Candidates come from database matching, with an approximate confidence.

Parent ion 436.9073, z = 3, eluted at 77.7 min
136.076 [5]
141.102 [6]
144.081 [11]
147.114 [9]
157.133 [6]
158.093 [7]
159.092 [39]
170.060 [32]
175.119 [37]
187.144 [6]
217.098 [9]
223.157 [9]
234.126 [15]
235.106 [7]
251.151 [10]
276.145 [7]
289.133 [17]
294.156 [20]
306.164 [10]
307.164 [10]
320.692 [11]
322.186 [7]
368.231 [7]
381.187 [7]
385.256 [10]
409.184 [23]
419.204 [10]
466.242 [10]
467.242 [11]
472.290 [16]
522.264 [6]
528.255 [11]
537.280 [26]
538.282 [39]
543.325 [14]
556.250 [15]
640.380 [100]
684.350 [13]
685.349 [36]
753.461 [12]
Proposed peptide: FN(deam)GVHIPASPLR (confidence 95%)
Calculated monoisotopic mass: 1307.6986 Da
Precursor mass error: +1.1 ppm
Intensity explained: 44%
Observed mass: 1307.700 Da
Stretches of unproven order: F1-H5, P10-L11
Fragment matches:
136.076 [5] ?
141.102 [6] ?
144.081 [11] ?
147.114 [9] ?
157.133 [6] ?
158.093 [7] y1-NH3
159.092 [39] ?
170.060 [32] ?
175.119 [37] y1
187.144 [6] ?
217.098 [9] ?
223.157 [9] ?
234.126 [15] ?
235.106 [7] a2
251.151 [10] ?
276.145 [7] ?
289.133 [17] ?
294.156 [20] int. GVH
306.164 [10] ?
307.164 [10] ?
320.692 [11] y6++
322.186 [7] ?
368.231 [7] y3-NH3
381.187 [7] ?
385.256 [10] y3
409.184 [23] int. N(deam)GVH
419.204 [10] ?
466.242 [10] ?
467.242 [11] ?
472.290 [16] y4
522.264 [6] ?
528.255 [11] a5
537.280 [26] ?
538.282 [39] ?
543.325 [14] y5
556.250 [15] b5
640.380 [100] y6
684.350 [13] ?
685.349 [36] ?
753.461 [12] y7

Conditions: Organism(s): Bombyx mori. Experimental condition: material: whole animal; time: pupa, day 3 post-pupation; stage: pupa. The protein sample was treated with trypsin for digestion. Acquired on Orbitrap Exploris 480 with HCD.